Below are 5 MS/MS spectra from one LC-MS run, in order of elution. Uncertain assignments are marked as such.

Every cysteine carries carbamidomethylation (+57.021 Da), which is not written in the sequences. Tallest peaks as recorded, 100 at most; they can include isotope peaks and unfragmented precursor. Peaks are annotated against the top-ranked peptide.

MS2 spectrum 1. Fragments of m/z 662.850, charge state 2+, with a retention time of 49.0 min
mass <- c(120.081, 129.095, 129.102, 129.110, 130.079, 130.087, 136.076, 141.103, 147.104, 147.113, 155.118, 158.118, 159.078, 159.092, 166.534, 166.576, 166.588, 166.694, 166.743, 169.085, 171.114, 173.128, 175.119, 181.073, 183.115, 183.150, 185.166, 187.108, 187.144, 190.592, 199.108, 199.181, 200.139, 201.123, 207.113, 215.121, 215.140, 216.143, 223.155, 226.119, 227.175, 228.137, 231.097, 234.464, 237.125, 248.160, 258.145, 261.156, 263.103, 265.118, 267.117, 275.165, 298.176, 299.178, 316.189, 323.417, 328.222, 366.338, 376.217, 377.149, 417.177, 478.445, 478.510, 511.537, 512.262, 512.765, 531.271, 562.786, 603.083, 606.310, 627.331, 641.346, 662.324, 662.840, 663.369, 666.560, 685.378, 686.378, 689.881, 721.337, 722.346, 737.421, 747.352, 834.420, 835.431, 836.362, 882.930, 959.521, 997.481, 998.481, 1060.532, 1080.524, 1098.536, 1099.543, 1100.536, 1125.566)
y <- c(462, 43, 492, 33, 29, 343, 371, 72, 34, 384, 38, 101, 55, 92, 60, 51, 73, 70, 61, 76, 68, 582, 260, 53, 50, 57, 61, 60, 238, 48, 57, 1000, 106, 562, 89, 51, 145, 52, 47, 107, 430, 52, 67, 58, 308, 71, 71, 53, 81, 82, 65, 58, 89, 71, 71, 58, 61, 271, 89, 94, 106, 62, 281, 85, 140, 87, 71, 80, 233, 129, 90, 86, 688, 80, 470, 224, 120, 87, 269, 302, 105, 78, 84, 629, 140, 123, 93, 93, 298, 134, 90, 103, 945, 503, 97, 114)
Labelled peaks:
  199.181 a2
  1098.536 y9
  834.420 y7
  1099.543 y9 M+1
  129.102 y1-H2O
  227.175 b2
  147.113 y1
  136.076 immonium Y
  130.087 y1-NH3
  721.337 y6
  997.481 y8
  998.481 y8 M+1
  606.310 y5
  722.346 y6 M+1
  1080.524 y9-H2O
  376.217 y3
  258.145 y2-NH3
  328.222 b3
Top candidate: LITYLDQ(deam)TTQK (85%); anything else (15%)
Intensity explained: 40%
Observed mass: 1323.685 Da
Residues whose order the peaks leave open: Q7-T8, T9-Q10

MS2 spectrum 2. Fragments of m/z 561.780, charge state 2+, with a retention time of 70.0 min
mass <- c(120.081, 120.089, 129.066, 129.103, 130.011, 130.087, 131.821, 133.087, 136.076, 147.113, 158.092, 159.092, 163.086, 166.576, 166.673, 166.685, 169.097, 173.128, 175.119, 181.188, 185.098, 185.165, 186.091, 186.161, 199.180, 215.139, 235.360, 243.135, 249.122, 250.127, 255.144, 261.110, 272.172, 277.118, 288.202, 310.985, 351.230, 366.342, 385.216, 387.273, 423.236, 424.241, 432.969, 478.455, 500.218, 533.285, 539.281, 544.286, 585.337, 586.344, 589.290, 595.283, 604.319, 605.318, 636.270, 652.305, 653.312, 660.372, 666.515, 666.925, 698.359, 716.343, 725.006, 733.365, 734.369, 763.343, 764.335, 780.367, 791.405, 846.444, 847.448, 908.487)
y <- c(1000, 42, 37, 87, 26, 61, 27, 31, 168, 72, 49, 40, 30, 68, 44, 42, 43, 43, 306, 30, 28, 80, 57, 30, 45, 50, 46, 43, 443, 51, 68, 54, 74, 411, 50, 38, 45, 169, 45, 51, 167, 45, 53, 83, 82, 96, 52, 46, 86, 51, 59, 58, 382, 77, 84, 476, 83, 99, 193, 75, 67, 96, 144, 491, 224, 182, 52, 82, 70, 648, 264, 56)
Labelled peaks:
  120.081 immonium F
  846.444 y7
  733.365 y6
  249.122 a2
  277.118 b2
  604.319 y5
  175.119 y1
  847.448 y7 M+1
  734.369 y6 M+1
  716.343 y6-NH3
  533.285 y4
  605.318 y5 M+1
  272.172 y2
  255.144 y2-NH3
  250.127 a2 M+1
  215.139 Q(deam)I-CO internal
  158.092 y1-NH3
  243.135 Q(deam)I internal
Top candidate: FQ(deam)IEANFPR (90%)
Intensity explained: 54%
Observed mass: 1121.545 Da
Residues whose order the peaks leave open: F1-Q2, N6-F7

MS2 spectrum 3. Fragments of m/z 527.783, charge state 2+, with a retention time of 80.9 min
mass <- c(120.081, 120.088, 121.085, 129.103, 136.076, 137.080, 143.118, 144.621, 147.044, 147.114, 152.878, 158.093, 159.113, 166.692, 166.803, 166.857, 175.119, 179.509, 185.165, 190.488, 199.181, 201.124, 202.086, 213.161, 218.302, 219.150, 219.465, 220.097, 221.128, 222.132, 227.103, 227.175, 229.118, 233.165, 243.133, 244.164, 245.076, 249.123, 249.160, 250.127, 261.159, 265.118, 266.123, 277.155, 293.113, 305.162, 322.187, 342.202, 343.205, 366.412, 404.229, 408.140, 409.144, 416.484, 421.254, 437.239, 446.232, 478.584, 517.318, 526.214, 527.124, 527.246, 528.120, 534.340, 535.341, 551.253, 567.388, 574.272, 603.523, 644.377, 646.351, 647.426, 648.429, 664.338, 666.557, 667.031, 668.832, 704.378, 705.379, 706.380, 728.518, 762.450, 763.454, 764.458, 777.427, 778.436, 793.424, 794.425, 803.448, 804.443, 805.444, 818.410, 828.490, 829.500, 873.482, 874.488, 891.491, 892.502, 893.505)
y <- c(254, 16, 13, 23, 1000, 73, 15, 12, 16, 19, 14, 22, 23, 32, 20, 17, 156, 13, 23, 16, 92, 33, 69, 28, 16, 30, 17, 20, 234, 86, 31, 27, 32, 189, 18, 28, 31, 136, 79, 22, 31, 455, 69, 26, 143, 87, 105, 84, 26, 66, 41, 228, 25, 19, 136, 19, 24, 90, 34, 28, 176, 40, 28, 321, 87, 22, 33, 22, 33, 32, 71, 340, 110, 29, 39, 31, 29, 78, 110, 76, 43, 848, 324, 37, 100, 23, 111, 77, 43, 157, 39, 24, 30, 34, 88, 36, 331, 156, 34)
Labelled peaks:
  136.076 immonium Y
  762.450 y6
  265.118 a2
  647.426 y5
  891.491 y7
  763.454 y6 M+1
  534.340 y4
  120.081 immonium F
  408.140 b3
  892.502 y7 M+1
  175.119 y1
  293.113 b2
  421.254 y3
  648.429 y5 M+1
  322.187 y2
  199.181 IL-CO internal
  873.482 y7-H2O
  305.162 y2-NH3
  535.341 y4 M+1
  342.202 DIL internal
  137.080 immonium Y M+1
  266.123 a2 M+1
  404.229 y3-NH3
  764.458 y6 M+2
  874.488 y7-H2O M+1
  893.505 y7 M+2
  517.318 y4-NH3
  201.124 DI-CO internal
  229.118 DI internal
  245.076 Q(deam)D internal
  213.161 LV internal
  227.175 IL internal
  343.205 DIL internal M+1
  409.144 b3 M+1
  185.165 LV-CO internal
  158.093 y1-NH3
  121.085 immonium F M+1
Top candidate: YQ(deam)DILVFR (99%)
Intensity explained: 66%
Observed mass: 1053.551 Da
Residues whose order the peaks leave open: none

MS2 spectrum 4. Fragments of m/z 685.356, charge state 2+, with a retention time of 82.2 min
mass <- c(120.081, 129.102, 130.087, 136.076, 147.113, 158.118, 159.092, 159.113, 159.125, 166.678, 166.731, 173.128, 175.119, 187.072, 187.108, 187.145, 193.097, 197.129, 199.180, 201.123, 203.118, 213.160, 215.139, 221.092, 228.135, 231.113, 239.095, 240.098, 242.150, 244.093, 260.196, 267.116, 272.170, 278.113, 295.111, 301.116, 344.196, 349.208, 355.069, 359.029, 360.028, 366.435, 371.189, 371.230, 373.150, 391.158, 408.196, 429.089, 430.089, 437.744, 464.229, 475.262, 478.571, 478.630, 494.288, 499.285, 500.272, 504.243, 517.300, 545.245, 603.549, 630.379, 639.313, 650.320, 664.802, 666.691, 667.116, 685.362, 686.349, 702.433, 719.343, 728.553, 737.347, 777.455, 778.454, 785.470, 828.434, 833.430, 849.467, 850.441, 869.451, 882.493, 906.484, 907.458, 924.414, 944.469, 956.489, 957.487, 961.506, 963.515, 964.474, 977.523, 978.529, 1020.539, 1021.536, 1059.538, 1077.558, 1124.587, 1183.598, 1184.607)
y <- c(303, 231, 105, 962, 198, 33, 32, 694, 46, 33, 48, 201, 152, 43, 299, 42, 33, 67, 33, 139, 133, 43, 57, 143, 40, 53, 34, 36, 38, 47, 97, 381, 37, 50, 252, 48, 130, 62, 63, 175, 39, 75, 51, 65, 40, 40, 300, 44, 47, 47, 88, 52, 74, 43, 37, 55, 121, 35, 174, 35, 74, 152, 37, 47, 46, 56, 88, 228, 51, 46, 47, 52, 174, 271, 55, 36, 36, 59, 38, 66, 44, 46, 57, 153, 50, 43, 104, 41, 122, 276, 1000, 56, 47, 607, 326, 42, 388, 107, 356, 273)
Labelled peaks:
  136.076 immonium Y
  159.113 a2
  1020.539 y9
  1183.598 y10
  1021.536 y9 M+1
  120.081 immonium F
  187.108 b2
  963.515 y8
  1184.607 y10 M+1
  777.455 y6
  129.102 y1-H2O
  147.113 y1
  517.300 y4
  630.379 y5
  500.272 y4-NH3
  130.087 y1-NH3
  260.196 y2
  371.230 y3-H2O
  906.484 y7
  499.285 y4-H2O
  778.454 y6 M+1
  278.113 YGG internal
  244.093 GGE internal
Top candidate: SVYGGEFIQQ(deam)LK (80%); SVYGGEFIQ(deam)QLK (20%)
The peaks do not settle the modification site.
Observed mass: 1368.697 Da

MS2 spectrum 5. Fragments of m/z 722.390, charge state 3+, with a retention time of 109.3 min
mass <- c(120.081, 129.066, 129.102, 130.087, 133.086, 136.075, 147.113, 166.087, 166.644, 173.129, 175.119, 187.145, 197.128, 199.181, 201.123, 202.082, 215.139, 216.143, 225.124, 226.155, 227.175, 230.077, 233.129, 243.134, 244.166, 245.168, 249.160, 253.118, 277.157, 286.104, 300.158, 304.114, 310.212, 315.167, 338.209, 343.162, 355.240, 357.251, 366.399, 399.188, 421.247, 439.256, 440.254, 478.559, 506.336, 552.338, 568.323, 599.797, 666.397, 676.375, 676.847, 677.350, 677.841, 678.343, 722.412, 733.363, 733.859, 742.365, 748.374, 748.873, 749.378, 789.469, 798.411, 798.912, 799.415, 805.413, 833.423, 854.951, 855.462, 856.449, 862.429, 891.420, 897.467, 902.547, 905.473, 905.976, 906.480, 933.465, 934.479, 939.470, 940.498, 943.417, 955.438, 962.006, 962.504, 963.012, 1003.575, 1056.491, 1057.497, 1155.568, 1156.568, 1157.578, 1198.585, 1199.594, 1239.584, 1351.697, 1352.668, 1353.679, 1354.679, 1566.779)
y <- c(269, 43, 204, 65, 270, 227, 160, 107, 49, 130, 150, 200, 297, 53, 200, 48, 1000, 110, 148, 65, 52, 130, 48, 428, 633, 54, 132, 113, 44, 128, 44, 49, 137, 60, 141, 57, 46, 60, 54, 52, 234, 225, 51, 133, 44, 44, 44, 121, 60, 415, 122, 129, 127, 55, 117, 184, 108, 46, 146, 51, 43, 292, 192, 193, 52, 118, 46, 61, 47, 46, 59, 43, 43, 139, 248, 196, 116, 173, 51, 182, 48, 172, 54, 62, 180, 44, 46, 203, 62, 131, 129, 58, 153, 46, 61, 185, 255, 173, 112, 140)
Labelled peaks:
  215.139 a2
  244.166 y2
  243.134 b2
  120.081 immonium F
  905.473 y17++
  439.256 b4-H2O
  129.102 y1-H2O
  905.976 y17++ M+1
  798.912 y15++ M+1
  798.411 y15++
  733.363 y14-NH3++
  933.465 y9
  147.113 y1
  1198.585 y11
  225.124 b2-H2O
  748.374 y6
  338.209 b3-H2O
  677.841 y13++
  599.797 y11++
  805.413 y7
  906.480 y17++ M+2
  216.143 a2 M+1
  733.859 y14-NH3++ M+1
  226.155 y2-H2O
  130.087 y1-NH3
  962.006 y18++
  854.951 y16++
  357.251 y3
  678.343 y13++ M+1
  245.168 y2 M+1
  799.415 y15++ M+2
  1199.594 y11 M+1
  552.338 b5-H2O
  749.378 y6 M+1
Top candidate: EILTLLQGVHQGAGFQ(deam)DIPK (98%)
Intensity explained: 45%
Observed mass: 2164.148 Da
Residues whose order the peaks leave open: E1-I2, L6-Q7, G8-V9, H10-Q11, G12-A13, F15-D17

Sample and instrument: The sample was prepared from Homo sapiens. Recorded for this sample: run type: fraction series; strain: HEK293; material: cells; dose: 25 µg peptide; fraction: 03. The protein sample was treated with trypsin for digestion. Fragmentation by HCD.